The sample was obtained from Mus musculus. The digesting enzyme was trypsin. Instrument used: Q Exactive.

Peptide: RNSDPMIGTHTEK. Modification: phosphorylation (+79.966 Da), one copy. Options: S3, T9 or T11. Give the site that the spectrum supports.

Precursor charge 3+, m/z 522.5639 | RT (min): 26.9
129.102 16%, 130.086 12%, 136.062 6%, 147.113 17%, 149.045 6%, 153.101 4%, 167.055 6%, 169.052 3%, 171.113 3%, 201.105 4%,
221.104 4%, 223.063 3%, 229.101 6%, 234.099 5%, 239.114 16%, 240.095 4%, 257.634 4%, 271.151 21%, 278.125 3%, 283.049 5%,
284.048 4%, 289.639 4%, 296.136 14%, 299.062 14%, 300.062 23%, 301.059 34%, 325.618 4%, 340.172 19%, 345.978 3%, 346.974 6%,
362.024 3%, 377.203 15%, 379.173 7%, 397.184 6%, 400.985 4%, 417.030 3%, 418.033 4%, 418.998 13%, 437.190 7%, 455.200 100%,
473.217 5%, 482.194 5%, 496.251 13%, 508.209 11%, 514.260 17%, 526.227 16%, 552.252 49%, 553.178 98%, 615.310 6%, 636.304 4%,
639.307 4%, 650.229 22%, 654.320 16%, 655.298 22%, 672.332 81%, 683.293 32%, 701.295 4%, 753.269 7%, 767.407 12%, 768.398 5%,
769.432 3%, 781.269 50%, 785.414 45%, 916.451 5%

The location is S3: RNS(ph)DPMIGTHTEK. Ion evidence (b4 at 553.178, y6 at 672.332 and b6 at 781.269) fits S3, not T9. On the basis of b4 at 553.178, y6 at 672.332 and b6 at 781.269, the site that fits is S3, not T11.

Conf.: firm
Annotated peaks: 147.113 is y1, 377.203 is y3, 514.260 is y4, 257.634 is y4 2+, 615.310 is y5, 672.332 is y6, 785.414 is y7, 916.451 is y8, 271.151 is b2, 553.178 is b4, 650.229 is b5, 325.618 is b5 2+, 781.269 is b6, 129.102 is y1-H2O, 130.086 is y1-NH3, 496.251 is y4-H2O, 654.320 is y6-H2O, 655.298 is y6-NH3, 767.407 is y7-H2O, 340.172 is b3-H3PO4, 455.200 is b4-H3PO4, 552.252 is b5-H3PO4, 683.293 is b6-H3PO4, 753.269 is a6, 171.113 is IG internal, 201.105 is PM-CO internal, 221.104 is TH-H2O internal, 229.101 is PM internal, 239.114 is TH internal, 278.125 is GTH-H2O internal, 296.136 is GTH internal, 397.184 is GTHT internal